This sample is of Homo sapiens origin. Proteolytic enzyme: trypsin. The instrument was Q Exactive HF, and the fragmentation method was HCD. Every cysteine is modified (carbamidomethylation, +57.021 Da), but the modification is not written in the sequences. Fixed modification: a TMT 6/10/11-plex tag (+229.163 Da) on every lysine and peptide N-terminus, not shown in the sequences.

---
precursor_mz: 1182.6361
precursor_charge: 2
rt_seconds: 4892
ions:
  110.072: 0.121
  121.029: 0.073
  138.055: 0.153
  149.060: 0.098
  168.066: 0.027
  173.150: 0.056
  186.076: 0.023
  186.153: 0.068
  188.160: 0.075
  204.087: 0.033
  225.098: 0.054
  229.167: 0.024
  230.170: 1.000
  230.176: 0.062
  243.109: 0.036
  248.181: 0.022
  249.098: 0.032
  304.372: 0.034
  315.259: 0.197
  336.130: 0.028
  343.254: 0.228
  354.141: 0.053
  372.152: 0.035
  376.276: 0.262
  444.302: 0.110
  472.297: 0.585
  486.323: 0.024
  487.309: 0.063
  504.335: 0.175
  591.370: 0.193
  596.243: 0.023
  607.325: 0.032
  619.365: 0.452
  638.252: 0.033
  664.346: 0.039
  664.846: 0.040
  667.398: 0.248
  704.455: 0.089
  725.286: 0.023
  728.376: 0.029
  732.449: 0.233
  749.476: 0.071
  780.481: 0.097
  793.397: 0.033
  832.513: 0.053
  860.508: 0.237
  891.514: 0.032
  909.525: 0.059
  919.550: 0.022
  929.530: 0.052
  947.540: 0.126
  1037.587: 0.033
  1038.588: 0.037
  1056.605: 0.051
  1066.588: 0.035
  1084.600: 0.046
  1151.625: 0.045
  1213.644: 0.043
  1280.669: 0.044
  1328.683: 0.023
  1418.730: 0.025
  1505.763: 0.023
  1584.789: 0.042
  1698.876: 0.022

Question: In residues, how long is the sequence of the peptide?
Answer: The peptide is 15 residues long.

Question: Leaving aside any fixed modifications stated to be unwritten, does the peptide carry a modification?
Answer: No, none.

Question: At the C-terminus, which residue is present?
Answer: Lysine (K).

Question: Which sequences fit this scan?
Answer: IEFLQSHENQEIYQK, confident, 99%

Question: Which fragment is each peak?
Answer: 230.17 intact tag, 472.30 b2, 619.37 b3, 376.28 y1, 667.40 y3, 860.51 b5, 732.45 b4, 343.25 b1, 315.26 a1, 591.37 a3, 504.34 y2, 947.54 b6, 110.07 imm(H), 444.30 a2, 780.48 y4, 704.46 a4, 487.31 y2-NH3, 909.53 y5, 225.10 internal-SH, 832.51 a5, 354.14 internal-SHE, 929.53 b6-H2O, 1056.61 a7, 1084.60 b7, 1151.63 y7, 1280.67 y8, 1213.64 b8, 1584.79 b11, 664.85 b9++ isotope, 664.35 b9++, 1038.59 y6 isotope, 243.11 internal-NQ, 1066.59 b7-H2O, 372.15 internal-ENQ, 1037.59 y6, 607.33 b8++, 891.51 y5-H2O, 728.38 b10++, 336.13 internal-SHE-H2O, 486.32 y2-H2O, 919.55 a6

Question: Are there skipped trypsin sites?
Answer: No missed sites.

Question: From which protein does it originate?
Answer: Importin subunit alpha-5 (KPNA1, P52294), residues 481 to 495 (not unique: other genes encoding it, 2).

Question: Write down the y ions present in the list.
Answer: y1, y2, y3, y4, y5, y6, y7 and y8.